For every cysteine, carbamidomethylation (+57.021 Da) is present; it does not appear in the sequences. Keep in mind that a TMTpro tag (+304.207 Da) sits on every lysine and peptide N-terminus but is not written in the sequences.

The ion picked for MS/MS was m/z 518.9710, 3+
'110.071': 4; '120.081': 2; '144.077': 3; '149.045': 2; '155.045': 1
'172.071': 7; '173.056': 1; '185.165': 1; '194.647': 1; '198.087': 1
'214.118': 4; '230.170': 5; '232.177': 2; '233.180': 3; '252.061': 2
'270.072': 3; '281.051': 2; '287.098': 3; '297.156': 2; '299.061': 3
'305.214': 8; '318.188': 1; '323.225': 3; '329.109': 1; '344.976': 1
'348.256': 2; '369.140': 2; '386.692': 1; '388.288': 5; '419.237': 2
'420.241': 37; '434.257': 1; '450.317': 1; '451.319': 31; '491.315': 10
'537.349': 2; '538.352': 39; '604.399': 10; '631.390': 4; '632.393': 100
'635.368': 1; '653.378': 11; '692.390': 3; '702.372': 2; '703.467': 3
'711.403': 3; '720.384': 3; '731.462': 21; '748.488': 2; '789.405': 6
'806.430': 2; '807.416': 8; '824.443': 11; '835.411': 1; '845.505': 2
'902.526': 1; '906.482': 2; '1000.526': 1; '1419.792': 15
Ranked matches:
1. DVLVNGDSK - firm
Modifications: only the fixed ones | Elemental formula: C55[13C]14H117N13[15N]4O22 | Monoisotopic mass: 1553.8910 Da | Mass error: +0.1 ppm | Share of listed intensity explained: 78% | Bonds covered: 7 of 8 | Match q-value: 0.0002 | Taxon: Rattus norvegicus | Measured neutral mass: 1553.891 Da
Labelled peaks: 632.39 (b3); 538.35 (y2); 420.24 (b1); 451.32 (y1); 731.46 (b4); 824.44 (y5); 653.38 (y3); 604.40 (a3); 491.32 (a2); 807.42 (y5-NH3); 305.21 (tag ion); 172.07 (internal NG); 214.12 (internal VN); 703.47 (a4); 287.10 (internal NGD); 692.39 (y4-H2O); 144.08 (internal NG-CO); 806.43 (y5-H2O); 906.48 (y6-NH3); 845.51 (b5); 635.37 (y3-H2O); 173.06 (internal GD); 902.53 (b6); 1000.53 (b7-NH3); 318.19 (y3-H2O++)

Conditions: The sample derives from Rattus norvegicus. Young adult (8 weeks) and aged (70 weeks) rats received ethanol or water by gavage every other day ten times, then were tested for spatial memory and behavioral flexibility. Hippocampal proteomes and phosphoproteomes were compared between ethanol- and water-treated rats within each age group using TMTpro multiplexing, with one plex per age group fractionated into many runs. Experimental condition: material: hippocampus; time: aged (70 weeks old at start); tmt mix: ethanol gavage and water gavage rats; fraction: 23. The digestion used trypsin. Measured on Q Exactive HF.